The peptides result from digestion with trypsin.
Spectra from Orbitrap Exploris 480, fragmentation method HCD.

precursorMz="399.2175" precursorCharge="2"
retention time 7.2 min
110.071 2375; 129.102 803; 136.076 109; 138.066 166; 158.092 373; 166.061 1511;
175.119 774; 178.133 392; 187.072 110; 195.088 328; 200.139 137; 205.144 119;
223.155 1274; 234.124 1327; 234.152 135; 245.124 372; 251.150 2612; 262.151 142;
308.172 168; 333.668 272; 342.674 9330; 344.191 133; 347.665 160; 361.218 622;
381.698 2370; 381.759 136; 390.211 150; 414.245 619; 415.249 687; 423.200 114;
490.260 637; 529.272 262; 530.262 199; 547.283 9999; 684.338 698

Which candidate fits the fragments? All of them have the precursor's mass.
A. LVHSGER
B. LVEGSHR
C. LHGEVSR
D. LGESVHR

LHGEVSR, option C.

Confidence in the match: 0.99
Marked peaks: 110.071 [immonium H], 158.092 [y1-NH3], 175.119 [y1], 187.072 [int GE], 195.088 [int HG], 223.155 [a2], 245.124 [y2-NH3], 251.150 [b2], 262.151 [y2], 308.172 [b3], 333.668 [y6-H2O 2+], 342.674 [y6 2+], 344.191 [y3-NH3], 361.218 [y3], 390.211 [precursor-H2O 2+], 423.200 [int HGEV], 490.260 [y4], 529.272 [y5-H2O], 530.262 [y5-NH3], 547.283 [y5], 684.338 [y6]